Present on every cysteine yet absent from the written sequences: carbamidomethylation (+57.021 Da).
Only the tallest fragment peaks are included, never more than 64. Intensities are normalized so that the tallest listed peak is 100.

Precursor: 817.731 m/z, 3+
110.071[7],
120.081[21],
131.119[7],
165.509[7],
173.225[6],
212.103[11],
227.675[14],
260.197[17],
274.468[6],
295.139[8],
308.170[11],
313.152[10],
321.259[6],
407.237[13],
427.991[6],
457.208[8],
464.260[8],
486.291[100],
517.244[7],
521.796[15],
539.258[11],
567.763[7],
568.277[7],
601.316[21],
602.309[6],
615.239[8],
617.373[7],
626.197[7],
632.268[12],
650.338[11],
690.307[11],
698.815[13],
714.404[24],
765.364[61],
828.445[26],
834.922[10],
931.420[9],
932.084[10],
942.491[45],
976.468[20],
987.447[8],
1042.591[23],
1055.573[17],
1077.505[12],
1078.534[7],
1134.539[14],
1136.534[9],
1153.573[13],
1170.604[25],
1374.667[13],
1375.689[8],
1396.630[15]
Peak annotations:
y4	486.291
b7	765.364
y8	942.491
y7	828.445
y10	1170.604
y6	714.404
y5	601.316
imm. F	120.081
b9	976.468
y9	1055.573
y2	260.197
b13	1396.630
b11	1134.539
b13^2	698.815
y10-NH3	1153.573
b4	407.237
y12	1374.667
internal PNTGFD	632.268
b10	1077.505
b3	308.170
b13-NH3^2	690.307
b10^2	539.258
b6	650.338
internal PN	212.103
y15-H2O^2	834.922
internal PNT	313.152
internal PNT-H2O	295.139
b5	464.260
imm. H	110.071
b11^2	567.763
Candidates: {"IGHVGWDPNTGFDLNNLDPELK": "almost certain, 99%"}
PTMs: none | Molecular formula: C110H163N29O35 | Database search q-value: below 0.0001 | Protein: Actin nucleation-promoting factor WASL (WASL, O00401) | Location: 212-233 | Observed mass: 2450.171 Da | Peptide ends: one end was not made by the enzyme | Residues whose order the peaks leave open: I1-H3, P8-N9, P19-E20, L21-K22

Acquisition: The sample analysed here came from Homo sapiens. Sample details: material: colon biopsy tissue; clinical group: severe ulcerative colitis; treatment: none (no infliximab history). The sample was digested using trypsin. The peptide ions were fragmented by HCD; the mass spectrometer was Orbitrap Exploris 480.